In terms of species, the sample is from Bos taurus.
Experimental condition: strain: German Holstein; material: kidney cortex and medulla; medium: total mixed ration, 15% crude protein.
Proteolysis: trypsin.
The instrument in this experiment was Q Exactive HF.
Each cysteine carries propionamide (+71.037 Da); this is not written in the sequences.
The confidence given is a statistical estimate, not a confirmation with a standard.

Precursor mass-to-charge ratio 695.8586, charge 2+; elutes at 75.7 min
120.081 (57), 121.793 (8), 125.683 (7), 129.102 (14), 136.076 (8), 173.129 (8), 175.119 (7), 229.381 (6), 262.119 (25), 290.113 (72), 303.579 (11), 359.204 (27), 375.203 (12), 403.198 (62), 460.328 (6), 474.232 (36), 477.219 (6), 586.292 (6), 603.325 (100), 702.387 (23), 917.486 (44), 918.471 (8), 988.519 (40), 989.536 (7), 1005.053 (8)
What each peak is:
y1	175.119
y3	359.204
y5	603.325
y6	702.387
y8	917.486
y9	988.519
b2	290.113
b3	403.198
b4	474.232
y5-NH3	586.292
a2	262.119
a3	375.203
imm(F)	120.081
Top hit: [Formyl]-NFLASQVPFPSR
Assignment confidence: 90%
Monoisotopic mass: 1389.7041 Da
Precursor mass error: -1.0 ppm
Backbone bonds with an ion: 7 of 11
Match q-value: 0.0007
Protein's organism: Bos taurus
Observed mass: 1389.703 Da